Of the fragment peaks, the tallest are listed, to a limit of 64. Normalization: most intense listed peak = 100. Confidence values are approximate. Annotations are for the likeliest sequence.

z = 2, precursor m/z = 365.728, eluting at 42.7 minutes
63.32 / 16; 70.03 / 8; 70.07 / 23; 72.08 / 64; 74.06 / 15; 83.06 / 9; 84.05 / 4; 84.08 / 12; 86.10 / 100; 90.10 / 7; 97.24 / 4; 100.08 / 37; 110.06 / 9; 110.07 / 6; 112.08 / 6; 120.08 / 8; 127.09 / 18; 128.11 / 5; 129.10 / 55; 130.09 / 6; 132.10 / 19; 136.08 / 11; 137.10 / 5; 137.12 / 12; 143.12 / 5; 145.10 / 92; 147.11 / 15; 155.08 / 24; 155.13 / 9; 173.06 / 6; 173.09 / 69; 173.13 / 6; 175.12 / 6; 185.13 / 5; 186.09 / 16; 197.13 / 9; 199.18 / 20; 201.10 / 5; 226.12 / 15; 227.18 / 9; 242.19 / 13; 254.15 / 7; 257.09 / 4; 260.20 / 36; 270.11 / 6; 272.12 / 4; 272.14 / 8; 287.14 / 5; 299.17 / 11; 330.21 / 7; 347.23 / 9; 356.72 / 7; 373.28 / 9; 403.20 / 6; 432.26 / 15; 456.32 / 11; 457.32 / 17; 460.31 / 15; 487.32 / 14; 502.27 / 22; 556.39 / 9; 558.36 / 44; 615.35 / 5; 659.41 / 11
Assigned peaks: 132.10 (y1 +I) | 260.20 (y2 +K) | 373.28 (y3 +I) | 487.32 (y4 +N) | 558.36 (y5 +A) | 659.41 (y6 +T) | 330.21 (y6^2+) | 173.09 (b2 +AT) | 242.19 (y2-H2O) | 155.08 (b2-H2O) | 226.12 (b3-H2O) | 145.10 (a2) | 356.72 (parent-H2O^2+) | 186.09 (int(AN)) | 287.14 (int(TAN)) | 299.17 (int(ANI)) | 74.06 (imm(T)) | 84.08 (imm(K-NH3)) | 86.10 (imm(L/I))
Plausible peptides:
1. ATANIKI	very high
Modifications: none
Explained intensity: 49%
Bond coverage: 6 of 6
Stretches of unproven order: none

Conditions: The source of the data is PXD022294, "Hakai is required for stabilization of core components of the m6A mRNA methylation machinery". Sample species: Drosophila melanogaster. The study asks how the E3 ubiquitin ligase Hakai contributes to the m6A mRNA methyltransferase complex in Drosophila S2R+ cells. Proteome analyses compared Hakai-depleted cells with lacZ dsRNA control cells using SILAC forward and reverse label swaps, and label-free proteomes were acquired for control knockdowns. Conditions of this sample: strain: S2R+; material: cells; silac mix: Hakai knockdown (heavy) vs lacZ control knockdown (light), forward. Proteins were digested with trypsin. For these measurements the instrument was Q Exactive Plus and fragmentation was done by HCD.